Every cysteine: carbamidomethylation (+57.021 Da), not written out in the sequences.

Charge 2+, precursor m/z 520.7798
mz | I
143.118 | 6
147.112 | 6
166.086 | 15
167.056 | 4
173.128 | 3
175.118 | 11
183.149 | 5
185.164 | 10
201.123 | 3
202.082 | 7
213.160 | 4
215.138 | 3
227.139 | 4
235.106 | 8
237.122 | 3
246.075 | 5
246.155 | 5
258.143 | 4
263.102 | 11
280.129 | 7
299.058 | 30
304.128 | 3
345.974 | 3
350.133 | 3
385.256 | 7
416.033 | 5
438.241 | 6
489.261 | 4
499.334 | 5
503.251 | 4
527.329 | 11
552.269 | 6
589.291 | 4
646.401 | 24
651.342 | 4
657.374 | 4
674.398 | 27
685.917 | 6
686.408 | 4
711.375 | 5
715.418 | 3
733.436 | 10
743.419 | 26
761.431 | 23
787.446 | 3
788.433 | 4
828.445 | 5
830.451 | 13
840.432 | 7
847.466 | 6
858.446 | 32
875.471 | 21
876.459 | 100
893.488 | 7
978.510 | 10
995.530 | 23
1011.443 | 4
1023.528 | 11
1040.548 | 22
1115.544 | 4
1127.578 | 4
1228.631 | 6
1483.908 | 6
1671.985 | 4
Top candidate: KREIFSNF
Assignment confidence: 98%
Modified residues: none | Formula: C48H73N13O13 | Theoretical neutral mass: 1039.5451 Da | Error: -0.0 ppm | Explained intensity: 38% | Bond coverage: 4 of 7 | Order not fixed by the main ion series: K1-I4
Peaks accounted for: 166.086 is y1, 263.102 is y2-NH3, 280.129 is y2, 350.133 is y3-NH3, 438.241 is b7 2+, 499.334 is a4, 527.329 is b4, 646.401 is a5, 657.374 is b5-NH3, 674.398 is b5, 733.436 is a6, 743.419 is b6-H2O, 761.431 is b6, 858.446 is b7-NH3, 875.471 is b7, 1040.548 is precursor

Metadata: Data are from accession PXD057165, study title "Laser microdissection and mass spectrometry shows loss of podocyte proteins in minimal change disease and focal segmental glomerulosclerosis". The analysed material came from Homo sapiens. Sample conditions: material: kidney glomeruli (laser-microdissected, FFPE biopsy); clinical group: membranous nephropathy. Enzyme: trypsin. Measurements were performed with Q Exactive as the instrument.